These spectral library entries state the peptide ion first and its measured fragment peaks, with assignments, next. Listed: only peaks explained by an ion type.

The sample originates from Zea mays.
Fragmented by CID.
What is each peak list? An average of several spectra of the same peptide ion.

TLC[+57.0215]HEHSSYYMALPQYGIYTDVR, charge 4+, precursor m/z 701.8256
274.183 <18%> (y2)
446.195 <14%> (int. PQYG)
490.255 <21%> (y4)
549.218 <11%> (b9-18(2+))
558.224 <31%> (b9(2+))
597.783 <12%> (y10-17(2+))
606.297 <24%> (y10(2+))
639.754 <68%> (b10(2+))
653.315 <88%> (y5)
705.274 <43%> (b11(2+))
740.793 <87%> (b12(2+))
766.398 <28%> (y6)
797.335 <23%> (b13(2+))
823.420 <100%> (y7)
986.481 <49%> (y8)
1114.542 <11%> (y9)
1115.441 <12%> (b9)
ID confidence: 99%

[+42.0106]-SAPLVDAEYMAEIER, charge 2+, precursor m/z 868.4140
211.141 <7%> (int. PL)
298.134 <30%> (b3)
304.156 <8%> (y2)
310.206 <14%> (int. PLV)
383.222 <14%> (a4)
411.217 <42%> (b4)
417.237 <14%> (y3)
425.232 <34%> (int. PLVD)
482.288 <5%> (a5)
496.269 <17%> (int. PLVDA)
510.284 <32%> (b5)
546.280 <17%> (y4)
597.313 <4%> (a6)
617.315 <34%> (y5)
625.309 <28%> (b6)
696.345 <24%> (b7)
719.838 <4%> (y12(2+))
748.357 <35%> (y6)
759.354 <7%> (y13-18(2+))
759.862 <8%> (y13-18(2+) 13C)
768.363 <100%> (y13(2+))
803.879 <21%> (y14(2+))
825.385 <15%> (b8)
911.414 <47%> (y7)
988.445 <10%> (b9)
1040.456 <33%> (y8)
1111.495 <25%> (y9)
1226.521 <68%> (y10)
1325.586 <24%> (y11)
ID confidence: 99%